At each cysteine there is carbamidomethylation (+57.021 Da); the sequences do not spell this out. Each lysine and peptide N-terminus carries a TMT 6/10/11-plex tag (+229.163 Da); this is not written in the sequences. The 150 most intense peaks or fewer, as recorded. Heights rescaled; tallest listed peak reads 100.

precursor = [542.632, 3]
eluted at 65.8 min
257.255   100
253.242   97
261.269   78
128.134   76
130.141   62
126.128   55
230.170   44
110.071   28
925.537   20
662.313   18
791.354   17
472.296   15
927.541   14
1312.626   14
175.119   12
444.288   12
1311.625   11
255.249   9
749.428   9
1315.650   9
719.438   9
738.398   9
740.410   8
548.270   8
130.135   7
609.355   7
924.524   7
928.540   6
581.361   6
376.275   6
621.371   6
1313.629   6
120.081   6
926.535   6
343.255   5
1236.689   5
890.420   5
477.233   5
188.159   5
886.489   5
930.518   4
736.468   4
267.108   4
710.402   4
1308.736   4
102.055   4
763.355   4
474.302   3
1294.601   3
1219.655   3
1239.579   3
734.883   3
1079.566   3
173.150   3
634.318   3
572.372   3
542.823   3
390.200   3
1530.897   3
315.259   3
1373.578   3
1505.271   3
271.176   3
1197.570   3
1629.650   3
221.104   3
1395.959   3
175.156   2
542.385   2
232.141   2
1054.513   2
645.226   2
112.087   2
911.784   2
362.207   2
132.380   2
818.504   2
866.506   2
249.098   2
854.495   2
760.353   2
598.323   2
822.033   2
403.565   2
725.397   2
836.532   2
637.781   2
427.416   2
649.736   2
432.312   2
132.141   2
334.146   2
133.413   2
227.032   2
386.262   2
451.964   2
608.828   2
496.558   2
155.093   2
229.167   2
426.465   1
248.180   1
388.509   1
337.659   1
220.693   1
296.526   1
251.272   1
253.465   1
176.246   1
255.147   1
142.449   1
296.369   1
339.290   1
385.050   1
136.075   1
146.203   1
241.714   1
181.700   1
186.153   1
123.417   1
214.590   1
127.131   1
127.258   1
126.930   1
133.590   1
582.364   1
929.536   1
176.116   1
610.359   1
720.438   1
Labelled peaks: 175.119 = y1 +R, 232.141 = y2 +G, 736.468 = y4 +FK, 1236.689 = y9, 390.200 = b1 +C, 477.233 = b2 +S, 548.270 = b3 +A, 662.313 = b4 +N, 791.354 = b5 +E, 890.420 = b6 +V, 572.372 = y3-NH3, 719.438 = y4-NH3, 818.504 = y5-NH3, 1219.655 = y9-NH3, 362.207 = a1, 634.318 = a4, 763.355 = a5, 102.055 = Imm-E, 112.087 = Imm-R-NH3, 120.081 = Imm-F, 230.170 = cleaved tag, 126.128 = reporter ion, 127.131 = reporter ion, 128.134 = reporter ion, 130.135 = reporter ion, 130.141 = reporter ion, 720.438 = y4-NH3 M+1
Assignment: CSANEVFKGR [high]
Modified residues: only the fixed ones
Molecular formula: C64[13C]8H118N18[15N]2O20S
Share of listed intensity explained: 36%
Backbone bonds with an ion: 8 of 9
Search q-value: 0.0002
Protein match: Uncharacterized protein (MGAL_10B087800, A0A8B6HRU8)
Location: 2119-2128
Species: Mytilus galloprovincialis
Precursor neutral mass: 1624.874 Da

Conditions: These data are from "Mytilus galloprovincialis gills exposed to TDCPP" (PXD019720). The sample was prepared from Mytilus galloprovincialis. Sample details: run type: fraction series; material: gills; mixed conditions: control, solvent control (acetone) and TDCPP 10 µg/L at 7 and 28 days; extract: high pH reversed-phase peptide fraction; fraction: fraction 6. Protease: trypsin. Instrument = LTQ Orbitrap Elite.